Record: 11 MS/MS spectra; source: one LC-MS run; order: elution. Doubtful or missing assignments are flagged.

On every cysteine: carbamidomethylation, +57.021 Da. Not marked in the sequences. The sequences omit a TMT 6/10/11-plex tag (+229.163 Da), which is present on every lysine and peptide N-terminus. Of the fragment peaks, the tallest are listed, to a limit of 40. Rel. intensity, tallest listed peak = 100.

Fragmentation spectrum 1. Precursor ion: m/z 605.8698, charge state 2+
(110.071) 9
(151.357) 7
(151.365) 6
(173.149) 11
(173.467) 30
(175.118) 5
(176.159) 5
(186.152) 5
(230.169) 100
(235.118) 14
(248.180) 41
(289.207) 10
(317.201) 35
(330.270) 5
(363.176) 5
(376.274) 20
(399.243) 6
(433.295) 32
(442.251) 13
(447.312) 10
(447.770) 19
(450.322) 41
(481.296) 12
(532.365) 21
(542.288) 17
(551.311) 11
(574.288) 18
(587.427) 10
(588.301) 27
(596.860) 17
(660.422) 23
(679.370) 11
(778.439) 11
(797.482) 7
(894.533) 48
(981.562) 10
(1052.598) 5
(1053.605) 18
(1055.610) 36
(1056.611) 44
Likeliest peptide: SPHQVGK
Estimated probability: 95%
Calculated monoisotopic mass: 1209.7236 Da | Protein's organism: Chaetomium thermophilum
Matched peaks: 376.274 -> y(1) | 433.295 -> y(2) | 532.365 -> y(3) | 660.422 -> y(4) | 797.482 -> y(5) | 399.243 -> y(5)++ | 894.533 -> y(6) | 447.770 -> y(6)++ | 317.201 -> b(1) | 551.311 -> b(3) | 679.370 -> b(4) | 778.439 -> b(5) | 289.207 -> a(1) | 596.860 -> p-H2O++ | 363.176 -> internal-PHQ | 110.071 -> Imm-H | 230.169 -> whole tag

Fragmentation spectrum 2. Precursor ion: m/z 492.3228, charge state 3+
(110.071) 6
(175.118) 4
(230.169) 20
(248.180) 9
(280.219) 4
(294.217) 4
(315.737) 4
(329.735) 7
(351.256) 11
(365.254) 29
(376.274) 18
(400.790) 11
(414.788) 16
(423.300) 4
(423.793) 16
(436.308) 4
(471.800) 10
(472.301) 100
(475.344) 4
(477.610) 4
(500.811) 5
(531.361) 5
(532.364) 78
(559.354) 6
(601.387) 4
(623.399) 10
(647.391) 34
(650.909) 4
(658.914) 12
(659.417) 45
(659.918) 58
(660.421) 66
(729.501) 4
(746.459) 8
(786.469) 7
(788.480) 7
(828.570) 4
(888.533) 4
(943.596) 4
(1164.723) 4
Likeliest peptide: KANEVVK
Estimated probability: 60%
Other candidates: another sequence or form (40%)
Matched peaks: 376.274 -> y(1) | 475.344 -> y(2) | 888.533 -> y(6) | 294.217 -> b(1)++ | 329.735 -> b(2)++ | 500.811 -> b(5)++ | 230.169 -> whole tag

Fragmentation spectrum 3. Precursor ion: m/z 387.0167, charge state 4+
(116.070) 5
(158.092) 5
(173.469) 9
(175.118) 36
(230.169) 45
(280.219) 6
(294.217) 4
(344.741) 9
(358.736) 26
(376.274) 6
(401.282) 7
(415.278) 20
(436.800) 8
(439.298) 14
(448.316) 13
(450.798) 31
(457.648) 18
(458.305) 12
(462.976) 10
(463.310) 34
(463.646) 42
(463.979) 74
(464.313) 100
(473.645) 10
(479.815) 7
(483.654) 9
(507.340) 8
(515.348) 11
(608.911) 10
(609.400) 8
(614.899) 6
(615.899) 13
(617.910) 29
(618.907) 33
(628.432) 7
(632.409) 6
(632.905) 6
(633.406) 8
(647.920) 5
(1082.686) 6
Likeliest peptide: KELALKR
Estimated probability: 95%
Calculated monoisotopic mass: 1544.0382 Da | Protein's organism: Chaetomium thermophilum
Matched peaks: 175.118 -> y(1) | 479.815 -> y(6)++ | 294.217 -> b(1)++ | 358.736 -> b(2)++ | 415.278 -> b(3)++ | 450.798 -> b(4)++ | 507.340 -> b(5)++ | 457.648 -> b(6)+++ | 158.092 -> y(1)-NH3 | 515.348 -> y(2)-NH3 | 628.432 -> y(3)-NH3 | 230.169 -> whole tag

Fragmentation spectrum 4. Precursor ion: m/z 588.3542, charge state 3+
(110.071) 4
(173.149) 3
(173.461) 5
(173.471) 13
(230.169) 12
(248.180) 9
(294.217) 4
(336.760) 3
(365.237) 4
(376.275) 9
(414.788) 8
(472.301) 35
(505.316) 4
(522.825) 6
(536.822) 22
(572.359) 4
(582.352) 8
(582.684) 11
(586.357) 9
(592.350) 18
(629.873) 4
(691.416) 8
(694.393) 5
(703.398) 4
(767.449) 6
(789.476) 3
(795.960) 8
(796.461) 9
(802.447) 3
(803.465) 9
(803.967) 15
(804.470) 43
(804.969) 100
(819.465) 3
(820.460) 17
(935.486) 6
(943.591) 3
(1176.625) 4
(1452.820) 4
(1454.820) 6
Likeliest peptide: KINEQCRK
Estimated probability: 25%
Other candidates: another sequence or form (75%)
Matched peaks: 376.275 -> y(1) | 820.460 -> y(4) | 1176.625 -> y(7) | 294.217 -> b(1)++ | 943.591 -> b(4) | 472.301 -> b(4)++ | 694.393 -> b(7)++ | 802.447 -> y(4)-H2O | 582.352 -> p-H2O+++ | 582.684 -> p-NH3+++ | 230.169 -> whole tag

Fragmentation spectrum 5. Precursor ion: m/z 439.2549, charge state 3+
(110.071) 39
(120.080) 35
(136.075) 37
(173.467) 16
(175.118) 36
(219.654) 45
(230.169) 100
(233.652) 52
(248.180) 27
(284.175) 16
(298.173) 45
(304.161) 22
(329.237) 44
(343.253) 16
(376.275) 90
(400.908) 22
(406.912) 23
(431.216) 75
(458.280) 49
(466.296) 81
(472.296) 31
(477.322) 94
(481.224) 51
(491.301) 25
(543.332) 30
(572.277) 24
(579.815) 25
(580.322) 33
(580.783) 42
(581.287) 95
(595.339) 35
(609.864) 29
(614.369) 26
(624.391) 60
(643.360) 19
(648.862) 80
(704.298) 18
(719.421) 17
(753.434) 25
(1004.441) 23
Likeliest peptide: LEAAIREER
Estimated probability: 45%
Other candidates: LEAALREER (45%)
Matched peaks under the best match: 175.118 -> y(1) | 304.161 -> y(2) | 343.253 -> b(1) | 472.296 -> b(2) | 543.332 -> b(3) | 614.369 -> b(4) | 572.277 -> y(4)-NH3 | 230.169 -> whole tag

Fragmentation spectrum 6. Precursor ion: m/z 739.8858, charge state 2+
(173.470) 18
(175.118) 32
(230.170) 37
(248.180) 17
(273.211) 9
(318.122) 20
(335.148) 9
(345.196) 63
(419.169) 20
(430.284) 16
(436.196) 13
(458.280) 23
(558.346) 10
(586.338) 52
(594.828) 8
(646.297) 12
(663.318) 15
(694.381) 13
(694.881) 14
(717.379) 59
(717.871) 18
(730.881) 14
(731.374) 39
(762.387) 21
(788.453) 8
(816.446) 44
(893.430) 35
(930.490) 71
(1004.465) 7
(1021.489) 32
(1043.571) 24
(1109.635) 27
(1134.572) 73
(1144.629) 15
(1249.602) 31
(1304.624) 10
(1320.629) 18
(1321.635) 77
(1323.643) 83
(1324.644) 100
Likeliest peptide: DLQMVNITCR
Estimated probability: 99%
Calculated monoisotopic mass: 1477.7584 Da | Protein's organism: Chaetomium thermophilum
Matched peaks: 175.118 -> y(1) | 335.148 -> y(2) | 436.196 -> y(3) | 663.318 -> y(5) | 762.387 -> y(6) | 893.430 -> y(7) | 1021.489 -> y(8) | 1134.572 -> y(9) | 345.196 -> b(1) | 458.280 -> b(2) | 586.338 -> b(3) | 717.379 -> b(4) | 816.446 -> b(5) | 930.490 -> b(6) | 1043.571 -> b(7) | 1144.629 -> b(8) | 318.122 -> y(2)-NH3 | 419.169 -> y(3)-NH3 | 646.297 -> y(5)-NH3 | 1004.465 -> y(8)-NH3 | 430.284 -> a(2) | 558.346 -> a(3) | 788.453 -> a(5) | 730.881 -> p-H2O++ | 731.374 -> p-NH3++ | 230.170 -> whole tag

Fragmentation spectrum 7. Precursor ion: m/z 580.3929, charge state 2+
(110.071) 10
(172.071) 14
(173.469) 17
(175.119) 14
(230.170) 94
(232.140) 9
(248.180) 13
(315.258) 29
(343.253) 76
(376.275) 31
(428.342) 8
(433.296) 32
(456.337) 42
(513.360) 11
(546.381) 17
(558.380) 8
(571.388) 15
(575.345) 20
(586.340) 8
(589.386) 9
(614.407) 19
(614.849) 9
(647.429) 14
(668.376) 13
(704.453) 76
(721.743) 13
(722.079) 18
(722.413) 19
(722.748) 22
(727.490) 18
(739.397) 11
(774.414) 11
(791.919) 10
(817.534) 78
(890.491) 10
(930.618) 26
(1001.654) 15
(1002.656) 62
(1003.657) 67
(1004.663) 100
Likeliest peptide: LIGTLGK
Estimated probability: 85%
Other candidates: LLGTIGK (10%)
Calculated monoisotopic mass: 1158.7742 Da
Matched peaks under the best match: 376.275 -> y(1) | 433.296 -> y(2) | 546.381 -> y(3) | 647.429 -> y(4) | 704.453 -> y(5) | 817.534 -> y(6) | 343.253 -> b(1) | 456.337 -> b(2) | 513.360 -> b(3) | 614.407 -> b(4) | 727.490 -> b(5) | 315.258 -> a(1) | 428.342 -> a(2) | 571.388 -> p-H2O++ | 230.170 -> whole tag

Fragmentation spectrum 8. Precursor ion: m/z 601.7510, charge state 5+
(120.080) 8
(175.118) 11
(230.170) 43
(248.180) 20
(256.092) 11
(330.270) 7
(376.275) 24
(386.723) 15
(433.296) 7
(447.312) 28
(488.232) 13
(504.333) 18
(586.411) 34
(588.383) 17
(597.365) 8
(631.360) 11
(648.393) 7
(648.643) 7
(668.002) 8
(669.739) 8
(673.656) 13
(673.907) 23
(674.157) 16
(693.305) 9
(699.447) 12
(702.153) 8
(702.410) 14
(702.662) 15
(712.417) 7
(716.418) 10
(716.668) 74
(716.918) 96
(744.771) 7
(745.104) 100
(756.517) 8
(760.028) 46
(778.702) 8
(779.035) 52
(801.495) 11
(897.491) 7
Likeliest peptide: unassigned

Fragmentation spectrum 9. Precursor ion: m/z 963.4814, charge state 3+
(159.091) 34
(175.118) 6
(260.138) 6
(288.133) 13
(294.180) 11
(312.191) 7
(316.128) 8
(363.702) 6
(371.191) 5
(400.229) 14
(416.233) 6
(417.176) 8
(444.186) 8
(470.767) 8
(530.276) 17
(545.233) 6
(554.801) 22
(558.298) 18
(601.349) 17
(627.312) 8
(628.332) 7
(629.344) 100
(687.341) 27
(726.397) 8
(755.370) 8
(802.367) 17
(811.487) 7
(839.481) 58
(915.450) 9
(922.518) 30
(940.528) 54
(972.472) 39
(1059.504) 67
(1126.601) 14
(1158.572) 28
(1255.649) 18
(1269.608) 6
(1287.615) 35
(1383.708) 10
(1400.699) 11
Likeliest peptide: unknown

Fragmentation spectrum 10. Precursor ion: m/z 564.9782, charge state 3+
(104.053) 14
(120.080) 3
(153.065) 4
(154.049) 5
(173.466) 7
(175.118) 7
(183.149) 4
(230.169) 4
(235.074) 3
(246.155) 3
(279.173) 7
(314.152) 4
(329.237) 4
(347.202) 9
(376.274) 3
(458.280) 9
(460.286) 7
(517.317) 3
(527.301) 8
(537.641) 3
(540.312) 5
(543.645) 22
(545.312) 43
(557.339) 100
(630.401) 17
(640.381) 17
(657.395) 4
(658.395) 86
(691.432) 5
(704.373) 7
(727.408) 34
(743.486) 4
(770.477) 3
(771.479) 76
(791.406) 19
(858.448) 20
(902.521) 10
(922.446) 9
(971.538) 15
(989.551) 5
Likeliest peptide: VESILMSM(+15.99)PLTAR
Estimated probability: 99%
Calculated monoisotopic mass: 1691.9153 Da | Protein's organism: Chaetomium thermophilum
Matched peaks: 175.118 -> y(1) | 246.155 -> y(2) | 347.202 -> y(3) | 460.286 -> y(4) | 557.339 -> y(5) | 279.173 -> y(5)++ | 704.373 -> y(6) | 791.406 -> y(7) | 922.446 -> y(8) | 329.237 -> b(1) | 458.280 -> b(2) | 545.312 -> b(3) | 658.395 -> b(4) | 771.479 -> b(5) | 902.521 -> b(6) | 989.551 -> b(7) | 540.312 -> y(5)-NH3 | 727.408 -> y(7)-CH4SO | 858.448 -> y(8)-CH4SO | 527.301 -> b(3)-H2O | 640.381 -> b(4)-H2O | 971.538 -> b(7)-H2O | 517.317 -> a(3) | 630.401 -> a(4) | 743.486 -> a(5) | 543.645 -> p-CH4SO+++ | 235.074 -> internal-SM(+15.99) | 104.053 -> Imm-M | 230.169 -> whole tag

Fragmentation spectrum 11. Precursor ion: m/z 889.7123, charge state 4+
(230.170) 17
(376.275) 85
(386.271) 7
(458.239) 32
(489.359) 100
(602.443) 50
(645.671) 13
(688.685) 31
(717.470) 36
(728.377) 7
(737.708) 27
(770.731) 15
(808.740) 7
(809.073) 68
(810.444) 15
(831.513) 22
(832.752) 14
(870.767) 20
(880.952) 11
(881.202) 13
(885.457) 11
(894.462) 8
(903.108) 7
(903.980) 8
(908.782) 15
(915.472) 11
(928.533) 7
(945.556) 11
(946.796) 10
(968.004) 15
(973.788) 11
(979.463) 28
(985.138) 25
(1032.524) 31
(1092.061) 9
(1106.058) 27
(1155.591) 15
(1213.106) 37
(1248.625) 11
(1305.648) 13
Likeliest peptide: unassigned

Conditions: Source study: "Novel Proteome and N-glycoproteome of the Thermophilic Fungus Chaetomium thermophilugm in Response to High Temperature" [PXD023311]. Sampled organism(s): Thermochaetoides thermophila. Conditions of this sample: strain: CGMCC 3.17990; material: mycelium; medium: CCM medium; time: 3 days growth; temperature: 30, 50 and 55 °C mixed in one TMT set; fraction: 12. Digestion enzyme: trypsin. Acquisition: HCD on Q Exactive Plus.